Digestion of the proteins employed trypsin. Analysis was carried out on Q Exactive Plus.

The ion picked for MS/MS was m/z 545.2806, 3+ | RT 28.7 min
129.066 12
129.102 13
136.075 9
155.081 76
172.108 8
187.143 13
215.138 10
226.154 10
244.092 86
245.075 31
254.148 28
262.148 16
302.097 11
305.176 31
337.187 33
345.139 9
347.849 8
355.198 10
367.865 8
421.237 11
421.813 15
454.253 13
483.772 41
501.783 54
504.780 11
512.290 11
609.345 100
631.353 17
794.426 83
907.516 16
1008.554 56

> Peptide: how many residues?
Residue count: 16.

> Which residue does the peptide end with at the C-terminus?
The residue is arginine (R).

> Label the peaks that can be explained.
mz,ion
262.15,y2 +SR
512.29,y4 +HL
609.35,y5 +P
305.18,y5^2
794.43,y7 +GQ
907.52,y8 +L
454.25,y8^2
1008.55,y9 +T
504.78,y9^2
631.35,y12^2 +PGV
129.07,b2 +AG
244.09,b3 +D
155.08,internal PG
187.14,internal TL-CO
215.14,internal TL
245.08,internal DE
254.15,internal PGV
302.10,internal GDE
355.20,internal PGVT

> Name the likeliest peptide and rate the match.
AGDEPGVTLGQPHLSR
Certainty: 0.99

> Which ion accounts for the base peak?
m/z 609.345 = y5; the last 5 residues (PHLSR), charge 1+.

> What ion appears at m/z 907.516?
Peak m/z 907.516 -> y8: the last 8 residues (LGQPHLSR), charge 1+.

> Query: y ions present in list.
y2, y4, y5, y7, y8, y9 and y12.